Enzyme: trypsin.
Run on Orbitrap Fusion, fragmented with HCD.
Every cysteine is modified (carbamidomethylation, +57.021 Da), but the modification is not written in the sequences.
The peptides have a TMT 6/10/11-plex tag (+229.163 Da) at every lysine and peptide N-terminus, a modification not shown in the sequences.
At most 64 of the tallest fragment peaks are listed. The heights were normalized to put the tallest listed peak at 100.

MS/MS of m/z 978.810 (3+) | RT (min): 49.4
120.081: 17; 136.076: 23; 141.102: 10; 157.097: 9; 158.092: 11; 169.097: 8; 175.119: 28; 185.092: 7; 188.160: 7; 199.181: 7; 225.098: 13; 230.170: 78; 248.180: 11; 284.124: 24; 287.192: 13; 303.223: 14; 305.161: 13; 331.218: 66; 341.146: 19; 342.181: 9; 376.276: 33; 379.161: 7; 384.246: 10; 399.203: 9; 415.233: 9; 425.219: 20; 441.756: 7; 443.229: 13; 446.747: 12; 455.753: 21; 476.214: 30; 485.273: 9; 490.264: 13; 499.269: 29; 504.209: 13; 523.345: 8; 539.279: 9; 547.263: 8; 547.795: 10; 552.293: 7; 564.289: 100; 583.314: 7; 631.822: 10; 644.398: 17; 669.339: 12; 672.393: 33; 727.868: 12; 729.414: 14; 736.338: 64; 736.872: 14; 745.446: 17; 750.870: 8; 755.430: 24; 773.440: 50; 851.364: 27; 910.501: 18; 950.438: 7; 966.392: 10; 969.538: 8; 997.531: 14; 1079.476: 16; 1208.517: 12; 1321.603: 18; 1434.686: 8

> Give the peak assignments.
{"120.081": "Imm-F", "136.076": "Imm-Y", "141.102": "int. PA-CO", "157.097": "int. SP-CO", "158.092": "y1-NH3+", "169.097": "int. PA", "175.119": "y1+", "185.092": "int. SP", "225.098": "int. HS", "230.170": "intact tag", "284.124": "int. PAD", "303.223": "a1+", "305.161": "y2-NH3+", "331.218": "b1+", "341.146": "int. PADG", "342.181": "int. PPF", "443.229": "int. PPFT", "446.747": "b6-H2O++", "455.753": "b6++", "490.264": "b7-H2O++", "499.269": "b7++", "504.209": "int. PADGY", "547.263": "y5-NH3+", "547.795": "b8++", "564.289": "y5+", "583.314": "b9++", "631.822": "b10-H2O++", "644.398": "a4+", "669.339": "b11++", "672.393": "b4+", "736.338": "y7+", "745.446": "a5+", "750.870": "b12++", "755.430": "b5-H2O+", "773.440": "b5+", "851.364": "y8+", "910.501": "b6+", "966.392": "y9+", "969.538": "a7+", "997.531": "b7+", "1079.476": "y10+", "1208.517": "y11+", "1321.603": "y12+", "1434.686": "y13+"}

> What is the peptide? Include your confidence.
- TPPFTHSPADGYILELDDGDGGQFR (prob. 0.99)

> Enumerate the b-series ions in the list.
b1, b4, b5, b6, b7, b8, b9, b11 and b12.